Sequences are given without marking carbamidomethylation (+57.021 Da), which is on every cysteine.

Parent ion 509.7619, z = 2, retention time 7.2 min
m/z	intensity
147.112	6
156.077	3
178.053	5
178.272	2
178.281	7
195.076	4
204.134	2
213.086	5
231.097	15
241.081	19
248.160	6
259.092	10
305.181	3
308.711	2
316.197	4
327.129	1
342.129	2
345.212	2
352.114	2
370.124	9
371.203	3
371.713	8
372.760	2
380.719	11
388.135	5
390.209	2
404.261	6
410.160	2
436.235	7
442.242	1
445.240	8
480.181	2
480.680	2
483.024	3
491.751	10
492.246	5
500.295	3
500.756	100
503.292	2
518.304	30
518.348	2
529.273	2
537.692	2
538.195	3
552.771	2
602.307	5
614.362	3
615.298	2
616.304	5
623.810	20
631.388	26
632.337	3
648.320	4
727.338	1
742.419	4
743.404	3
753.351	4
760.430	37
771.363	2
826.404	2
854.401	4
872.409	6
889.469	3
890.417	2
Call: EEELNRTK [secure]
Mods: none | Error: +0.2 ppm | Matched intensity: 73% | Cleavages seen: 7 of 7 | Precursor neutral mass: 1017.509 Da
Annotation: 147.112 -> y1, 231.097 -> a2, 241.081 -> b2-H2O, 248.160 -> y2, 259.092 -> b2, 316.197 -> y5^2, 370.124 -> b3-H2O, 371.713 -> y6-H2O^2, 380.719 -> y6^2, 388.135 -> b3, 404.261 -> y3, 436.235 -> y7-H2O^2, 445.240 -> y7^2, 500.295 -> y4-H2O, 500.756 -> p-H2O^2, 518.304 -> y4, 614.362 -> y5-NH3, 631.388 -> y5, 742.419 -> y6-H2O, 743.404 -> y6-NH3, 753.351 -> b6-H2O, 760.430 -> y6, 771.363 -> b6, 854.401 -> b7-H2O, 872.409 -> b7, 889.469 -> y7

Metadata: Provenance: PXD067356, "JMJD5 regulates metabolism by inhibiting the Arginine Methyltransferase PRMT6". Species in the dataset: Homo sapiens and Mus musculus. Sample details: genotype: JMJD5 catalytically dead mutant. Peptides were produced with trypsin as the protease. The spectra come from Orbitrap Fusion Lumos, and fragmentation was by HCD.